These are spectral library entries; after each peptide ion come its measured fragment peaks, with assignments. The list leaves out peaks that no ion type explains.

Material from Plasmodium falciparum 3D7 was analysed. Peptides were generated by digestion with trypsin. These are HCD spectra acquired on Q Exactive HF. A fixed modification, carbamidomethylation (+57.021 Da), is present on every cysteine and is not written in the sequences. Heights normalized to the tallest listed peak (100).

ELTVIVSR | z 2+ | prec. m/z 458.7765
72.081 (36%) (immonium V)
74.061 (15%) (immonium T)
84.045 (15%) (immonium E-H2O)
86.097 (100%) (immonium L/I)
102.055 (22%) (a1)
112.087 (2%) (immonium R-NH3)
158.092 (4%) (y1-NH3)
173.128 (24%) (internal-TV-CO)
175.119 (21%) (y1)
183.113 (3%) (internal-TV-H2O)
185.164 (7%) (internal-VI-CO)
187.108 (2%) (internal-VS)
201.123 (15%) (internal-TV)
213.159 (6%) (internal-VI)
215.139 (57%) (a2)
225.122 (13%) (b2-H2O)
243.133 (11%) (b2)
245.123 (11%) (y2-NH3)
262.151 (13%) (y2)
314.207 (5%) (internal-LTV)
326.170 (14%) (b3-H2O)
361.219 (34%) (y3)
425.235 (3%) (b4-H2O)
474.303 (67%) (y4)
573.372 (25%) (y5)
674.419 (37%) (y6)
Posterior probability: 99%

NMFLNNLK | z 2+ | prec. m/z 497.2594
84.081 (16%) (immonium K-NH3)
86.097 (100%) (immonium L/I)
87.056 (13%) (a1)
104.053 (23%) (immonium M)
120.081 (29%) (immonium F)
129.102 (10%) (y1-H2O)
130.086 (7%) (y1-NH3)
147.113 (13%) (y1)
218.095 (25%) (a2)
229.063 (4%) (b2-NH3)
246.091 (7%) (b2)
260.196 (5%) (y2)
342.177 (10%) (internal-LNN)
357.214 (3%) (y3-NH3)
374.241 (7%) (y3)
375.202 (3%) (internal-FLN)
393.157 (4%) (b3)
471.255 (4%) (y4-NH3)
488.281 (13%) (y4)
489.242 (4%) (internal-FLNN)
601.366 (16%) (y5)
748.435 (12%) (y6)
Posterior probability: 90%

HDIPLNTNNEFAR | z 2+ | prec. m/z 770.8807
110.071 (44%) (immonium H)
112.088 (3%) (immonium R-NH3)
120.081 (3%) (immonium F)
158.092 (2%) (y1-NH3)
175.120 (9%) (y1)
200.140 (4%) (internal-LN-CO)
216.097 (3%) (internal-NT)
225.099 (3%) (a2)
228.133 (11%) (internal-LN)
235.083 (8%) (b2-H2O)
253.092 (94%) (b2)
325.186 (2%) (internal-PLN)
330.138 (2%) (internal-NTN)
338.183 (4%) (a3)
348.165 (52%) (b3-H2O)
366.177 (27%) (b3)
393.225 (6%) (y3)
588.295 (3%) (y10++)
636.314 (3%) (y5)
750.350 (4%) (y6)
851.401 (6%) (y7)
948.416 (3%) (y8-NH3)
965.447 (11%) (y8)
1078.525 (8%) (y9)
1157.568 (3%) (y10-H2O)
1158.555 (7%) (y10-NH3)
1175.579 (100%) (y10)
1288.662 (20%) (y11)
1403.690 (11%) (y12)
Posterior probability: 99%

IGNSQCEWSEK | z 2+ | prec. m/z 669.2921
101.071 (20%) (immonium Q)
102.055 (34%) (immonium E)
129.102 (100%) (y1-H2O)
130.086 (36%) (y1-NH3)
133.042 (19%) (immonium C(cam))
143.118 (19%) (a2)
147.112 (78%) (y1)
159.091 (17%) (immonium W)
171.112 (45%) (b2)
258.145 (27%) (y2-H2O)
276.155 (14%) (y2)
285.157 (16%) (b3)
354.177 (11%) (b4-H2O)
363.185 (63%) (y3)
372.189 (11%) (b4)
549.274 (46%) (y4)
660.292 (24%) (prec-H2O++)
678.311 (28%) (y5)
838.337 (58%) (y6)
949.368 (23%) (y7-NH3)
966.398 (15%) (y7)
1053.424 (27%) (y8)
1207.477 (14%) (y10-NH3)
1224.502 (47%) (y10)
Posterior probability: 99%

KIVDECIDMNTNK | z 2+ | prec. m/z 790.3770
129.102 (100%) (y1-H2O)
130.086 (5%) (y1-NH3)
133.043 (2%) (immonium C(cam))
147.112 (8%) (y1)
198.086 (1%) (internal-NT-H2O)
214.191 (6%) (a2)
215.102 (3%) (internal-VD)
216.097 (5%) (internal-NT)
224.175 (7%) (b2-H2O)
225.159 (4%) (b2-NH3)
242.185 (8%) (b2)
244.129 (5%) (y2-NH3)
245.077 (2%) (internal-DE)
246.126 (2%) (internal-CI-CO)
247.073 (2%) (internal-DM)
261.155 (11%) (y2)
272.070 (2%) (internal-EC-H2O)
274.120 (2%) (internal-CI)
290.079 (3%) (internal-EC)
313.259 (5%) (a3)
323.243 (5%) (b3-H2O)
324.227 (2%) (b3-NH3)
328.188 (2%) (internal-IVD)
341.254 (9%) (b3)
344.147 (2%) (internal-VDE)
361.117 (2%) (internal-DMN)
362.203 (8%) (y3)
389.148 (6%) (internal-CID)
405.108 (6%) (internal-DEC)
456.281 (7%) (b4)
458.234 (2%) (y4-H2O)
459.220 (4%) (y4-NH3)
462.162 (3%) (internal-DMNT)
476.245 (10%) (y4)
504.178 (5%) (internal-VDEC)
518.189 (4%) (internal-DECI)
585.320 (3%) (b5)
589.271 (2%) (y5-H2O)
590.261 (3%) (y5-NH3)
607.286 (20%) (y5)
704.301 (2%) (y6-H2O)
705.288 (1%) (y6-NH3)
722.312 (14%) (y6)
745.350 (3%) (b6)
781.864 (2%) (prec-NH3++)
830.438 (2%) (a7)
835.392 (7%) (y7)
858.434 (4%) (b7)
973.459 (12%) (b8)
995.430 (10%) (y8)
1104.498 (5%) (b9)
1106.448 (2%) (y9-H2O)
1107.436 (2%) (y9-NH3)
1124.468 (11%) (y9)
1218.533 (4%) (b10)
1222.469 (3%) (y10-NH3)
1239.495 (17%) (y10)
1301.581 (2%) (b11-H2O)
1320.547 (3%) (y11-H2O)
1321.533 (4%) (y11-NH3)
1338.562 (23%) (y11)
1434.638 (2%) (y12-NH3)
1451.635 (5%) (y12)
Posterior probability: 99%